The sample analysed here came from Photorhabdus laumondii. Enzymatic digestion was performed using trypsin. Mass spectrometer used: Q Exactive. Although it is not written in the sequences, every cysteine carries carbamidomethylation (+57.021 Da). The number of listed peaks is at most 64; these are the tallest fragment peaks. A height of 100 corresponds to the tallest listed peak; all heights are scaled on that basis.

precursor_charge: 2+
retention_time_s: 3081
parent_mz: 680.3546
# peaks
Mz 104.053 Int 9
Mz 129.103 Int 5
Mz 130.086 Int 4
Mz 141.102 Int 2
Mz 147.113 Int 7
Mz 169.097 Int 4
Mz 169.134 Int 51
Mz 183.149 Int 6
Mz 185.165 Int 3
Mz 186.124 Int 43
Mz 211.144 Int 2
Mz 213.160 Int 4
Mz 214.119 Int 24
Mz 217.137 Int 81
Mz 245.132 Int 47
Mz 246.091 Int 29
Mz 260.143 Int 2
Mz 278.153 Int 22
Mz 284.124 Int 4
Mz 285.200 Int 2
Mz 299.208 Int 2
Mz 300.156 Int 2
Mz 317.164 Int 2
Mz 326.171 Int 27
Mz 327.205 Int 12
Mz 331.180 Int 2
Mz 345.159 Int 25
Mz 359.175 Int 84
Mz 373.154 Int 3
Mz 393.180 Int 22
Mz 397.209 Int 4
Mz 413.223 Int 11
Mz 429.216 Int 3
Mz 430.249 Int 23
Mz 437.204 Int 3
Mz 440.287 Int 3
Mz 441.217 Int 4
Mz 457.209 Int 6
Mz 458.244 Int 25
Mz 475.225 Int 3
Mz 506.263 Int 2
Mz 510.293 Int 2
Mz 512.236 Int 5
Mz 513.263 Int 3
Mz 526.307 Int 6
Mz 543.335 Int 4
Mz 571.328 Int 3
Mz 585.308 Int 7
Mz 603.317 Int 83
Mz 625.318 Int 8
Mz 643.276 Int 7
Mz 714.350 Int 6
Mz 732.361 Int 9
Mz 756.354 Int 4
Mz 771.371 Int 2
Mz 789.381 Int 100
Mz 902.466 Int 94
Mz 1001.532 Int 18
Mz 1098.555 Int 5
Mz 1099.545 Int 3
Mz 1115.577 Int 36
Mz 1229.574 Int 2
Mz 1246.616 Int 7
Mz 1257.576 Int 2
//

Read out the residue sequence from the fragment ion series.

With a charge of 2+, the precursor at m/z 680.3546 amounts to 1358.695 Da as a neutral molecule.

The y-ion series, read from the C-terminus, with a start of 19.018 (water plus a proton):
y1 147.113: +128.095 = K
y2 278.153: +131.040 = M
y3 393.180: +115.027 = D
y4 506.263: +113.083 = L/I
y5 603.317: +97.054 = P
y6 732.361: +129.044 = E
y7 789.381: +57.020 = G
y8 902.466: +113.085 = L/I
y9 1001.532: +99.066 = V
y10 1115.577: +114.045 = N
y11 1246.616: +131.039 = M
Spacing between the final y ion and MH+: 113.09 = L/I

b series from the N-terminal end, starting value H+ (1.007):
b2 245.132: +244.125 = a gap that fits F + P, or L/I + M (order open)
b3 359.175: +114.043 = N
b4 458.244: +99.069 = V
b5 571.328: +113.084 = L/I

IMNVLGEPIDMK, calculated mass 1358.694 Da, is the peptide that was matched. Telling L from I takes more than these masses.

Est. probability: 0.99
Peak labels: 147.113 is y1, 278.153 is y2, 393.180 is y3, 506.263 is y4, 603.317 is y5, 732.361 is y6, 789.381 is y7, 902.466 is y8, 1001.532 is y9, 1115.577 is y10, 1246.616 is y11, 245.132 is b2, 359.175 is b3, 458.244 is b4, 571.328 is b5, 129.103 is y1-H2O, 130.086 is y1-NH3, 260.143 is y2-H2O, 585.308 is y5-H2O, 714.350 is y6-H2O, 771.371 is y7-H2O, 1098.555 is y10-NH3, 441.217 is b4-NH3, 217.137 is a2, 331.180 is a3, 430.249 is a4, 543.335 is a5, 183.149 is int. PI-CO, 185.165 is int. VL-CO, 186.124 is int. NV-CO, 211.144 is int. PI, 213.160 is int. VL, 214.119 is int. NV, 246.091 is int. MN, 284.124 is int. GEP, 300.156 is int. LGE, 326.171 is int. PID, 327.205 is int. NVL, 345.159 is int. MNV, 397.209 is int. LGEP, 457.209 is int. PIDM, 104.053 is imm(M), 1099.545 is y10-NH3 iso1